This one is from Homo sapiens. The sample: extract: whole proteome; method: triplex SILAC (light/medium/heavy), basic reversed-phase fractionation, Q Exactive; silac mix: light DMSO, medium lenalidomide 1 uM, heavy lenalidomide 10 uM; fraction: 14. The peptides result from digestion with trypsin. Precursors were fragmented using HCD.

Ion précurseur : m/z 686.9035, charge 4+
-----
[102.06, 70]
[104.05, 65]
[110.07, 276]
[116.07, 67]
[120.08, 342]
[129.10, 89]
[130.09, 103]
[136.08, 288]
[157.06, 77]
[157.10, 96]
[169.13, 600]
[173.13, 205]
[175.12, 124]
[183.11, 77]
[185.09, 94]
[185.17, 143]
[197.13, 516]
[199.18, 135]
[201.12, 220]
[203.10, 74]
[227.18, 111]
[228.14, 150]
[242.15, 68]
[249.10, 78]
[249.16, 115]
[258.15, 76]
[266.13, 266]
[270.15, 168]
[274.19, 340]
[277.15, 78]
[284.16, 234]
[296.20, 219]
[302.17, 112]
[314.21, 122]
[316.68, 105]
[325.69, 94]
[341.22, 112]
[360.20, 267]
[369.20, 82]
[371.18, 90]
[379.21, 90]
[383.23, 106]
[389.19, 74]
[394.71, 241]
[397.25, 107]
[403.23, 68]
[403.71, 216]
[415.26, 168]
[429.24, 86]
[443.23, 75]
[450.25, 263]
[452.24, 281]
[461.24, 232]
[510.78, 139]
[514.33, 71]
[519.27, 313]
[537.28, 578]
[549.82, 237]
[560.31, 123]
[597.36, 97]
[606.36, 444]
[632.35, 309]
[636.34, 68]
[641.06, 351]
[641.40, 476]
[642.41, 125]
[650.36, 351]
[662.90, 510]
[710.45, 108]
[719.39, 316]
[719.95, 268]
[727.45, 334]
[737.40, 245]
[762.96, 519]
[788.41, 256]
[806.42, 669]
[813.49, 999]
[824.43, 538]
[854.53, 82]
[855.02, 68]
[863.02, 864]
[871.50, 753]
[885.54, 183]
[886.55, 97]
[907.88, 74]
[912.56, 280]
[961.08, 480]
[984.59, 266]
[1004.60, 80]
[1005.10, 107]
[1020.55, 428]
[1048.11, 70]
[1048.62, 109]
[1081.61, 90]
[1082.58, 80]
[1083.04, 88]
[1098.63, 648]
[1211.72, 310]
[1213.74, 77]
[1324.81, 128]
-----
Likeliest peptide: HQLASISSPVVTSLLINLGSPVKEVR
Estimated confidence: 0.99
Modifications: none
Formula: C122H210N34O37
Monoisotopic mass: 2743.5596 Da
Protein: HEAT repeat-containing protein 1 (HEATR1, Q9H583)
Residues: 910-935
Residues the ladder does not order: H1-Q2, S13-L14, G19-S20, P21-K23
Ions assigned:
y1+ 175.12
y2+ 274.19
y3+ 403.23
y6+ 727.45
y8+ 871.50
y9+ 984.59
y10+ 1098.63
y10++ 549.82
y11+ 1211.72
y11++ 606.36
y12+ 1324.81
y12++ 662.90
y14++ 762.96
y15++ 813.49
y16++ 863.02
y17++ 912.56
y18++ 961.08
y18+++ 641.06
y19++ 1004.60
y20++ 1048.11
b2+ 266.13
b3+ 379.21
b4+ 450.25
b5+ 537.28
b6+ 650.36
b6++ 325.69
b7+ 737.40
b7++ 369.20
b8+ 824.43
b9++ 461.24
b10+ 1020.55
b10++ 510.78
b11++ 560.31
y10-NH3+ 1081.61
y11-H2O++ 597.36
y13-H2O++ 710.45
b2-NH3+ 249.10
b5-H2O+ 519.27
b6-H2O+ 632.35
b6-H2O++ 316.68
b7-H2O+ 719.39
b7-H2O++ 360.20
b8-H2O+ 806.42
b8-H2O++ 403.71
b9-H2O++ 452.24
int SP-CO 157.10
int PV-CO 169.13
int SI-CO 173.13
int SI-H2O 183.11
int SP 185.09
int PV 197.13
int LL-CO 199.18
int SI 201.12
int LL 227.18
int IN 228.14
int QL 242.15
int KE 258.15
int SPV 284.16
int PVV 296.20
int TSL 302.17
int SLL 314.21
int LIN 341.22
int SPVV 383.23
int TSLL 415.26
E immonium 102.06
H immonium 110.07
y18+++ M+1 641.40
y19++ M+1 1005.10
y20++ M+1 1048.62